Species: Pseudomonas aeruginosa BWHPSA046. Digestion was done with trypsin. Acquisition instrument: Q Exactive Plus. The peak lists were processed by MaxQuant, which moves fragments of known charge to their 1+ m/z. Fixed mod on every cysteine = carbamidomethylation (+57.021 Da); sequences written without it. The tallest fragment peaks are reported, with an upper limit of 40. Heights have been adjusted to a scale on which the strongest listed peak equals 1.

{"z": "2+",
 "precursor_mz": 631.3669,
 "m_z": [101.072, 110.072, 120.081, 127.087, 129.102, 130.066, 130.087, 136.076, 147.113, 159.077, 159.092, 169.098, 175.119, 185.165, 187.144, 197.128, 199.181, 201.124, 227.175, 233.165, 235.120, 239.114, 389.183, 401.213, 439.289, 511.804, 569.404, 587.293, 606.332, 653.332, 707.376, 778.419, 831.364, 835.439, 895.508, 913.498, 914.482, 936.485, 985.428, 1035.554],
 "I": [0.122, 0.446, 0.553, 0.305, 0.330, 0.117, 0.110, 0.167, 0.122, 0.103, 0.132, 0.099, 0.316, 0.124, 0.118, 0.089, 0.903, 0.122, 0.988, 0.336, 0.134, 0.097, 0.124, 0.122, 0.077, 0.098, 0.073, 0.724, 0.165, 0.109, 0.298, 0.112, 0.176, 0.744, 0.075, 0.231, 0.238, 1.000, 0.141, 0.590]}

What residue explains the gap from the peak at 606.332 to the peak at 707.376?
The separation is 101.044, consistent with threonine (T) at residue mass 101.048.

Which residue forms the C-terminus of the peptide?
R, arginine.

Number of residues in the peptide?
13 residues long.

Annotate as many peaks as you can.
y1 +R = 175.12, y6 = 606.33, y7 +T = 707.38, y8 +A = 778.42, y9 +G = 835.44, y10 +T = 936.49, y11 +V = 1035.55, b2 +IL = 227.18, a2 = 199.18, internal TG = 159.08, internal VT = 201.12, immonium F = 120.08

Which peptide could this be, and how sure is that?
  ILVTGATGFIGGR, 0.99

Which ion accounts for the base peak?
Assignment for m/z 936.485: y10, i.e. the last 10 residues (TGATGFIGGR), charge 1+.

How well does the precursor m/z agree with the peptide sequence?
Since the calculated m/z is 631.3668, the error works out to +0.2 ppm.

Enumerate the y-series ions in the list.
y1, y6, y7, y8, y9, y10 and y11.

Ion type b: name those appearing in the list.
b2.